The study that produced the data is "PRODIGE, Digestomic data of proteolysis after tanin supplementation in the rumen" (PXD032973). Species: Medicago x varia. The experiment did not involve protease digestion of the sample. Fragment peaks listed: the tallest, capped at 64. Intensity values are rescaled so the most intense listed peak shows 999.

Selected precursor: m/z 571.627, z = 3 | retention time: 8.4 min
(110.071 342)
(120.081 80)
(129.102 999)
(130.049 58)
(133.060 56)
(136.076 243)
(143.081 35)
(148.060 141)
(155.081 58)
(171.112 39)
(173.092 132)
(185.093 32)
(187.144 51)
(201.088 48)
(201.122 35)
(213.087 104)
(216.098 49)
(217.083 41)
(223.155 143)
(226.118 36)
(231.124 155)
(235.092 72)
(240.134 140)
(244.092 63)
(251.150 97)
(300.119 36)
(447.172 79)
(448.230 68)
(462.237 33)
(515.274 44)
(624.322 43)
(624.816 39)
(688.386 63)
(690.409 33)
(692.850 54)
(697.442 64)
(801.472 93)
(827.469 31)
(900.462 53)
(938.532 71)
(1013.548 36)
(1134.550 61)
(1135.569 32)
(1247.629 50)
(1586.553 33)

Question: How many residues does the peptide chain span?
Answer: 15 residues in total.

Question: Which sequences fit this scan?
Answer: AEKHLAARFNKPDSE (almost certain)

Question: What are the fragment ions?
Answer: 110.071 imm H; 120.081 imm F; 130.049 y1-H2O; 148.060 y1; 173.092 a2; 201.088 b2; 217.083 y2-H2O; 235.092 y2; 300.119 int PDS; 447.172 y4; 448.230 b4-H2O; 462.237 y12^3+; 624.322 y11^2+; 692.850 y12^2+; 1134.550 y10; 1247.629 y11